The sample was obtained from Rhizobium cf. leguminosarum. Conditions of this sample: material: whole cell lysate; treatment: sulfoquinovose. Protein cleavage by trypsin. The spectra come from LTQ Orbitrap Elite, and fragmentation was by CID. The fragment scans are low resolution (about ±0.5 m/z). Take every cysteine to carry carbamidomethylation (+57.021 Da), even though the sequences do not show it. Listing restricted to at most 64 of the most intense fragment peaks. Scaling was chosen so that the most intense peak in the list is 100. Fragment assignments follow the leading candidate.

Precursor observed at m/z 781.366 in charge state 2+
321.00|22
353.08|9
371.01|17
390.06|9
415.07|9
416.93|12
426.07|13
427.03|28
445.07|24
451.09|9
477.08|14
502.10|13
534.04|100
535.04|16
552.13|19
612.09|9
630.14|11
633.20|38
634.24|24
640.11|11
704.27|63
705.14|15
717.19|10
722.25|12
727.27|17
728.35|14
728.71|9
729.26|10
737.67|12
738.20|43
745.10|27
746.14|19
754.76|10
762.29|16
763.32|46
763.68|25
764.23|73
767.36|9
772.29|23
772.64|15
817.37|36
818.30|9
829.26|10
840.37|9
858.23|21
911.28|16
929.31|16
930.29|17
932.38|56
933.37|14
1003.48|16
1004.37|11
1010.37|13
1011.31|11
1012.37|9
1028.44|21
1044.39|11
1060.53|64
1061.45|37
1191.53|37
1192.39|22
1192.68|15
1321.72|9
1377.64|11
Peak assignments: y3 +SQR (390.06), y4 +S (477.08), y5 +G (534.04), y6 +V (633.20), y7 +A (704.27), y8 +I (817.37), y9 +D (932.38), y10 +A (1003.48), y11 +G (1060.53), y12 +M (1191.53), y14 +GE (1377.64), y15²⁺ +P (738.20), b4 (371.01), b5 +M (502.10), b7 +GA (630.14), b8 +D (745.10), b9 +I (858.23), b10 +A (929.31), b11 +V (1028.44), b4-H2O (353.08), b7-H2O (612.09), b8-H2O (727.27), b10-H2O (911.28), b11-H2O (1010.37), a8 (717.19), prec-H2O²⁺ (772.29), y5 isotope (535.04), y7 isotope (705.14), y8 isotope (818.30), y9 isotope (933.37), y10 isotope (1004.37), y11 isotope (1061.45), y12 isotope (1192.39)
Peptide candidates:
1. SPGEMGADIAVGSSQR, firm
Mods: none | Chemical formula: C62H104N20O25S | Share of listed intensity explained: 61%